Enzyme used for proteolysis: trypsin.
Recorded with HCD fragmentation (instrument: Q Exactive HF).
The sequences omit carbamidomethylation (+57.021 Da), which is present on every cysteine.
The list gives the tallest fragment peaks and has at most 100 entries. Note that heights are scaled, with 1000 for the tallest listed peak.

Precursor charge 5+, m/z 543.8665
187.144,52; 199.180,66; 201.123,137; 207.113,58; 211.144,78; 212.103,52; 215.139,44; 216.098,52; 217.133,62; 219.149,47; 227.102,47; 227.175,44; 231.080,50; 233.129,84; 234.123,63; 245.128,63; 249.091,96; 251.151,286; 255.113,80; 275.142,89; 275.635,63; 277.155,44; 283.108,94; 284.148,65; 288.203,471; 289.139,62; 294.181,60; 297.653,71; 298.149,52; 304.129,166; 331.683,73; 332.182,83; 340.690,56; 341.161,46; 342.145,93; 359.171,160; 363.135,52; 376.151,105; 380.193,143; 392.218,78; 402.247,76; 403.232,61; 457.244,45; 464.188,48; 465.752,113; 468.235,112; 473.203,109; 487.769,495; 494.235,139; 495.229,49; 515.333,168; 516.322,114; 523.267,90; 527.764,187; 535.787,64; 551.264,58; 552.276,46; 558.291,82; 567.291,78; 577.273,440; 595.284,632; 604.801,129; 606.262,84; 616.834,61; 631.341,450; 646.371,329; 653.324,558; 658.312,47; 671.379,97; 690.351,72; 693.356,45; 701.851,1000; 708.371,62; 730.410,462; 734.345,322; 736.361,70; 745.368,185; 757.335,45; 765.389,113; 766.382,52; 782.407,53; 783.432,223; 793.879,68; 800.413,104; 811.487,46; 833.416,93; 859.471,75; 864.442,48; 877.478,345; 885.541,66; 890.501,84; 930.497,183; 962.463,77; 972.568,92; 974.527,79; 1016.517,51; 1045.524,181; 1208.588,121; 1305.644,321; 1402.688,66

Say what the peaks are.
187.144 -> internal TI-CO; 215.139 -> internal TI; 216.098 -> internal NT; 231.080 -> internal M(ox)T-H2O; 249.091 -> internal M(ox)T; 251.151 -> b2; 288.203 -> y2; 289.139 -> b5-H2O²⁺; 298.149 -> b5²⁺; 363.135 -> internal M(ox)TN; 376.151 -> internal PYD; 380.193 -> b3; 392.218 -> y6²⁺; 402.247 -> y3; 457.244 -> y7-NH3²⁺; 465.752 -> y7²⁺; 468.235 -> y11³⁺; 473.203 -> internal PPYD; 494.235 -> b4; 515.333 -> y4; 523.267 -> y8²⁺; 567.291 -> a5; 577.273 -> b5-H2O; 595.284 -> b5; 604.801 -> y9²⁺; 646.371 -> y5; 653.324 -> y10²⁺; 690.351 -> b6-H2O; 701.851 -> y11²⁺; 708.371 -> b6; 736.361 -> y12-H2O²⁺; 745.368 -> y12²⁺; 757.335 -> internal PPYDFH; 765.389 -> b7; 783.432 -> y6; 793.879 -> y13-NH3²⁺; 930.497 -> y7; 1045.524 -> y8; 1208.588 -> y9; 1305.644 -> y10; 1402.688 -> y11

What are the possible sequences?
LHENTIGVM(ox)TNSPPYDFHMLNLR
Reliability: 99%
Probably co-isolated: NPFVDIDIR (2+, m/z 544.79): 212.103 -> b2; 359.171 -> b3; 403.232 -> y3; 631.341 -> y5; 730.410 -> y6; 877.478 -> y7; 974.527 -> y8